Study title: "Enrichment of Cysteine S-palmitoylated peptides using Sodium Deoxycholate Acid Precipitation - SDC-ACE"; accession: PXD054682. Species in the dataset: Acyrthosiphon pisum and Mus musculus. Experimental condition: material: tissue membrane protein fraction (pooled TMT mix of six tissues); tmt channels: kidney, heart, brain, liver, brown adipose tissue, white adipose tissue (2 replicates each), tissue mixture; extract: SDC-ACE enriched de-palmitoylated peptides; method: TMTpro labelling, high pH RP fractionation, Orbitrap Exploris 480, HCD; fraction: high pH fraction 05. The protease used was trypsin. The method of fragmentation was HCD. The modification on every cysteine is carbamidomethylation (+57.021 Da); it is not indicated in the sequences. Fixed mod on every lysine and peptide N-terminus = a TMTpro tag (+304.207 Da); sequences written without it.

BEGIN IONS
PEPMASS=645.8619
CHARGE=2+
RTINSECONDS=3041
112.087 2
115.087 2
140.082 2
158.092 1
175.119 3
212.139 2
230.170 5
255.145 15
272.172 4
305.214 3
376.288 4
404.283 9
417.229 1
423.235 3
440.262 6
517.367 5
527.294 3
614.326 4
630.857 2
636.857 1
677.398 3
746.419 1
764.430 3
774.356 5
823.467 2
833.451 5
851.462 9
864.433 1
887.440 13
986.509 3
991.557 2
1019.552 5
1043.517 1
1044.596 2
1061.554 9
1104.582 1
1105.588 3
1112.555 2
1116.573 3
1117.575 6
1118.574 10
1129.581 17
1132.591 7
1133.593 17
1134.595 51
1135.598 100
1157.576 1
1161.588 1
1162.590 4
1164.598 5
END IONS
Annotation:
175.119,y(1)+
272.172,y(2)+
440.262,y(4)+
527.294,y(5)+
614.326,y(6)+
774.356,y(7)+
887.440,y(8)+
404.283,b(1)+
517.367,b(2)+
677.398,b(3)+
764.430,b(4)+
851.462,b(5)+
1019.552,b(7)+
158.092,y(1)-NH3+
255.145,y(2)-NH3+
423.235,y(4)-NH3+
746.419,b(4)-H2O+
833.451,b(5)-H2O+
376.288,a(1)+
823.467,a(5)+
991.557,a(7)+
636.857,precursor-H2O++
112.087,imm(R-NH3)
305.214,intact tag
Matches:
- VLCSSPAPR (confidence 99%)
Mods: only the fixed ones
Molecular formula: C49[13C]7H96N14[15N]2O16S
Mass error: +0.5 ppm
Share of listed intensity explained: 30%
Cleavages seen: 7 of 8
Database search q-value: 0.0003
Protein: Palmitoyltransferase ZDHHC5 (Zdhhc5, Q8VDZ4)
Protein positions: 243-251
Taxon: Mus musculus
Observed mass: 1289.709 Da
Order not shown by the fragments: P6-A7